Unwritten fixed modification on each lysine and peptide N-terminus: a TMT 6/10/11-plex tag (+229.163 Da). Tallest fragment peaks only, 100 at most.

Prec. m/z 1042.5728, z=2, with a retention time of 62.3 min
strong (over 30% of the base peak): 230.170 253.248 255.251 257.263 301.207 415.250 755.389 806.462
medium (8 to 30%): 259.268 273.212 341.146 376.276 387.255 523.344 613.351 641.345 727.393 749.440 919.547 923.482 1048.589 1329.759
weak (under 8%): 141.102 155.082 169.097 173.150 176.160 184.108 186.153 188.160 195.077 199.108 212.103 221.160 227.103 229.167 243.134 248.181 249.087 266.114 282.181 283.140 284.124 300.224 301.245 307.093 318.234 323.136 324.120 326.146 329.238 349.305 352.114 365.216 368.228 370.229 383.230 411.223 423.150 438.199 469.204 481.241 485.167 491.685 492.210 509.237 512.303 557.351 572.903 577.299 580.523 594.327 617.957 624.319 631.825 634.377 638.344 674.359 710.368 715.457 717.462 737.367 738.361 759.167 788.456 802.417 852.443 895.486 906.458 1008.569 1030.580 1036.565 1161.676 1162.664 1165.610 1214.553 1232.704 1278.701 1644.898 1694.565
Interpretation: ANPENPAIELGPEFK (prob. 0.99)
PTMs: only the fixed ones
Share of listed intensity explained: 63%
Protein's organism: Pisum sativum
Observed mass: 2083.131 Da
Identified fragments:
| m/z | ion |
|---|---|
| 230.170 | tag ion |
| 415.250 | b2 |
| 755.389 | b5 |
| 806.462 | y5 |
| 301.207 | b1 |
| 749.440 | y4 |
| 376.276 | y1 |
| 523.344 | y2 |
| 641.345 | b4 |
| 273.212 | a1 |
| 919.547 | y6 |
| 387.255 | a2 |
| 613.351 | a4 |
| 923.482 | b7 |
| 1329.759 | y10 |
| 1048.589 | y7 |
| 341.146 | internal NPE |
| 727.393 | a5 |
| 212.103 | internal NP |
| 227.103 | internal PE |
| 1165.610 | b9 |
| 1036.565 | b8 |
| 512.303 | b3 |
| 411.223 | internal PAIE |
| 852.443 | b6 |
| 169.097 | internal PA |
| 1030.580 | y7-H2O |
| 895.486 | a7 |
| 1161.676 | y8 |
| 738.361 | b5-NH3 |
| 906.458 | b7-NH3 |
| 282.181 | internal PAI |
| 1008.569 | a8 |
| 199.108 | internal PE-CO |
| 243.134 | internal IE |
| 1278.701 | b10 |
| 509.237 | internal PENPA |
| 284.124 | internal GPE |
| 438.199 | internal PENP |
| 1232.704 | y9 |
| 283.140 | internal NPA |
| 624.319 | b4-NH3 |
| 155.082 | internal GP |
| 634.377 | y3-H2O |
| 788.456 | y5-H2O |
| 141.102 | internal PA-CO |
| 266.114 | internal GPE-H2O |
| 184.108 | internal NP-CO |
| 323.136 | internal NPE-H2O |

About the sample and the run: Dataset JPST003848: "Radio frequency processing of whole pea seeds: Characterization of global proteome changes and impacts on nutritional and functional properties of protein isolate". Sample: Lathyrus oleraceus subsp. oleraceus. Sample details: material: seed protein isolate. The protease used was trypsin. Analysis was carried out on Q Exactive.